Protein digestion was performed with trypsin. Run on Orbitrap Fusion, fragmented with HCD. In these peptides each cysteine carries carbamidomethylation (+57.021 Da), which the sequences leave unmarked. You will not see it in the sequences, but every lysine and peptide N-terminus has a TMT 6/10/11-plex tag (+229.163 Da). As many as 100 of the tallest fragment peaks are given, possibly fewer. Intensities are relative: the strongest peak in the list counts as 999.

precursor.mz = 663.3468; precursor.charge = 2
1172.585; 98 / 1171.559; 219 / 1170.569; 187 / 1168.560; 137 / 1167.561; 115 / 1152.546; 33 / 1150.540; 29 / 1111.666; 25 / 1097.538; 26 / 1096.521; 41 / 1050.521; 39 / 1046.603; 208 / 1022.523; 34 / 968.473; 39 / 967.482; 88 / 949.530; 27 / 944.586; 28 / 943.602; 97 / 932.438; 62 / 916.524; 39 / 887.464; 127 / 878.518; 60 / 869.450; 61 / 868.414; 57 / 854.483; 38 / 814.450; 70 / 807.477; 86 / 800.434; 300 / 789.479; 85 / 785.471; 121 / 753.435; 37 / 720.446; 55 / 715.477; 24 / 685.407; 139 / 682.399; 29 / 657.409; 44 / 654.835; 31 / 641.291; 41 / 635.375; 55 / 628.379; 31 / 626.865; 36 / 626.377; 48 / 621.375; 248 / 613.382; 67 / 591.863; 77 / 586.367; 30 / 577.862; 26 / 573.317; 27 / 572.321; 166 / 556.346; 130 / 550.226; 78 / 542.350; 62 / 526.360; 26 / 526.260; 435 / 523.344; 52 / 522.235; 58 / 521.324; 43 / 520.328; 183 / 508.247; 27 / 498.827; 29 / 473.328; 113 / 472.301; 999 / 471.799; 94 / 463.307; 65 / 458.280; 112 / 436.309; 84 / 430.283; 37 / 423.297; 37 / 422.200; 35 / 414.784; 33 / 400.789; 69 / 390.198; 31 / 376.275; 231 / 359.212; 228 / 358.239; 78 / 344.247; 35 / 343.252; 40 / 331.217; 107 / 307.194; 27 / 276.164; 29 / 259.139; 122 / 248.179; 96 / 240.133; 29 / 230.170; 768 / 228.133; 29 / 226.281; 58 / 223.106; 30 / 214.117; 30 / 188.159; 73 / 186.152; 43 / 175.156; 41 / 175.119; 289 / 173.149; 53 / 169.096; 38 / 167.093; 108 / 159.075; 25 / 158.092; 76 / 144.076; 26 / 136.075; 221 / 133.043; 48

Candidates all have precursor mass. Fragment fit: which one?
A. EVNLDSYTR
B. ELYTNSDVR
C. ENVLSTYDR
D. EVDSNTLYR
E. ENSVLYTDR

A, namely EVNLDSYTR.

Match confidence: confident
Marked peaks:
| m/z | ion |
|---|---|
| 136.08 | imm Y |
| 158.09 | y1-NH3+ |
| 175.12 | y1+ |
| 230.17 | tag ion |
| 259.14 | y2-NH3+ |
| 276.16 | y2+ |
| 331.22 | a1+ |
| 359.21 | b1+ |
| 422.20 | y3-NH3+ |
| 430.28 | a2+ |
| 458.28 | b2+ |
| 508.25 | y4-H2O+ |
| 526.26 | y4+ |
| 572.32 | b3+ |
| 641.29 | y5+ |
| 654.84 | precursor-NH3++ |
| 657.41 | a4+ |
| 685.41 | b4+ |
| 800.43 | b5+ |
| 868.41 | y7+ |
| 869.45 | b6-H2O+ |
| 887.46 | b6+ |
| 967.48 | y8+ |
| 1050.52 | b7+ |